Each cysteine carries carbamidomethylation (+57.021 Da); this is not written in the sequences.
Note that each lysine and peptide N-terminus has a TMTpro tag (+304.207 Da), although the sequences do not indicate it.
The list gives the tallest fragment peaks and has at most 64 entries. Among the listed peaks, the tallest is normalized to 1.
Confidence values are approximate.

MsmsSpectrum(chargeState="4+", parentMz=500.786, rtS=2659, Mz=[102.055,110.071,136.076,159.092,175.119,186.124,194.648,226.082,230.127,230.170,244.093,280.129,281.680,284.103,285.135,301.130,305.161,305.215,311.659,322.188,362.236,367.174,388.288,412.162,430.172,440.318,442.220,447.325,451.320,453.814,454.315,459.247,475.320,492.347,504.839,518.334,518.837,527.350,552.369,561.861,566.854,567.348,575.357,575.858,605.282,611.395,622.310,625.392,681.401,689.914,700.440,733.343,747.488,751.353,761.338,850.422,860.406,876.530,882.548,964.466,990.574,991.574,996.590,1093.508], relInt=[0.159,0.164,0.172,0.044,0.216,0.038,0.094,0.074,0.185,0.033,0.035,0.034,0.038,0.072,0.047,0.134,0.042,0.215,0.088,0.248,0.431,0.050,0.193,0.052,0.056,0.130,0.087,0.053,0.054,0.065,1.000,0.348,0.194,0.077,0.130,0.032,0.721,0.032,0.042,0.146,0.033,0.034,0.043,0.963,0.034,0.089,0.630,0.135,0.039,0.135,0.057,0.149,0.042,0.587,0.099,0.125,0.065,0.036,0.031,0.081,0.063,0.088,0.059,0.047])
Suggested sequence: GLKENVEYHFR - 0.99
Mods: only the fixed ones
Calculated monoisotopic mass: 1999.1136 Da
Matched intensity: 80%
Bonds covered: 10 of 10
Protein match: Titin (Ttn, A2ASS6)
Location: 32080-32090
Marked peaks:
ion	m/z
y1	175.119
y2	322.188
y3	459.247
y3++	230.127
y4	622.310
y4++	311.659
y5	751.353
y6	850.422
y7	964.466
y8	1093.508
b1	362.236
b2	475.320
b3++	454.315
b4++	518.837
b5++	575.858
b6++	625.392
b7++	689.914
y2-NH3	305.161
y3-NH3	442.220
y4-NH3	605.282
y5-H2O	733.343
y5-H2O++	367.174
b5-H2O++	566.854
b5-NH3++	567.348
b7-NH3++	681.401
a2	447.325
int EN-H2O	226.082
int EN	244.093
int HF	285.135
int YH	301.130
int EYH-H2O	412.162
int EYH	430.172
imm E	102.055
imm H	110.071
imm Y	136.076
cleaved tag	305.215

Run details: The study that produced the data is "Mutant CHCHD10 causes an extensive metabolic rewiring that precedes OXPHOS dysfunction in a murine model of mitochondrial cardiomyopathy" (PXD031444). Taxonomy: Mus musculus. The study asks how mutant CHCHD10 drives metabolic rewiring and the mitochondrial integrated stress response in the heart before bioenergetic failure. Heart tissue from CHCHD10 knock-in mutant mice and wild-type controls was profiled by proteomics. Recorded for this sample: material: heart. enzyme=trypsin. The instrument in this experiment was Orbitrap Fusion Lumos; ions were fragmented by HCD.